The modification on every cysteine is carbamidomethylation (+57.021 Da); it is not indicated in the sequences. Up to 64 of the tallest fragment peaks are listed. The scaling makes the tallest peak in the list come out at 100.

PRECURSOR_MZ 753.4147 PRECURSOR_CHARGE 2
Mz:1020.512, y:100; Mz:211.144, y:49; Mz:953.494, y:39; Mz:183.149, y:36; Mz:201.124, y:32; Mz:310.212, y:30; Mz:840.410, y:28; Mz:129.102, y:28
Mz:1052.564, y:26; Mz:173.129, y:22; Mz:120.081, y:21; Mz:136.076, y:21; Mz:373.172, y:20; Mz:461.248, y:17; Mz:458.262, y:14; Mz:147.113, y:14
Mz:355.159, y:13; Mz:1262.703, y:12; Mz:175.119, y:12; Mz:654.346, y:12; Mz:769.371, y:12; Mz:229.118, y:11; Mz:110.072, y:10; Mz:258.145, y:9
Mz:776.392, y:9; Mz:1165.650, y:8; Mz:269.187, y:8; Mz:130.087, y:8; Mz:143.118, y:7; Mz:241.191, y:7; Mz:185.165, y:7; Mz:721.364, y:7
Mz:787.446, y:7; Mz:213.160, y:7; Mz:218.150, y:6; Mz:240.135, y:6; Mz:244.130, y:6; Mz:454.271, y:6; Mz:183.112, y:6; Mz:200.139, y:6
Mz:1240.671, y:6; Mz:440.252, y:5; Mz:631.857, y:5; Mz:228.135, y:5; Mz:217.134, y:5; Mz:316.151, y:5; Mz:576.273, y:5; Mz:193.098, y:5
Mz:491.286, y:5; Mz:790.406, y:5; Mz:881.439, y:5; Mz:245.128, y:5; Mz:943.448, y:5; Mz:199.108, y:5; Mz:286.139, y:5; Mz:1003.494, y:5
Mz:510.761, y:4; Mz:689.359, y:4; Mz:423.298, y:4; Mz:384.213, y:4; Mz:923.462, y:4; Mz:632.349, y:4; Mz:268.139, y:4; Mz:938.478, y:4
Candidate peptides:
- SGVPLVIADYSSVAK (confidence 0.99)
Modified residues: none
Formula: C68H112N16O22
Error: +0.8 ppm
Matched intensity: 40%
From protein: Uncharacterized protein (GEV33_009309, A0A8J6HF14)
Measured neutral mass: 1504.815 Da
Ion assignments: 129.102 y1-H2O; 130.087 y1-NH3; 136.076 immonium Y; 147.113 y1; 200.139 y2-H2O; 201.124 y2-NH3; 218.150 y2; 240.135 SVA-H2O internal; 244.130 b3; 258.145 SVA internal; 310.212 VPL internal; 423.298 PLVI internal; 454.271 b5; 491.286 y5; 631.857 y12++; 654.346 y6; 769.371 y7; 840.410 y8; 953.494 y9; 1052.564 y10; 1165.650 y11; 1262.703 y12
Apparently also in the isolation window: SLDGIPFTVDATNR (2+), giving 175.119 y1; 316.151 b3; 373.172 b4; 461.248 y4; 576.273 y5; 776.392 y7; 923.462 y8; 1020.512 y9

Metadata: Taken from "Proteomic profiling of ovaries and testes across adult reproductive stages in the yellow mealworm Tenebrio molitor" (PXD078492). The sample derives from Tenebrio molitor. The sample: material: ovary; time: 1 days post-eclosion. The proteins were cleaved with trypsin. Fragment spectra were generated by HCD and measured on Q Exactive HF.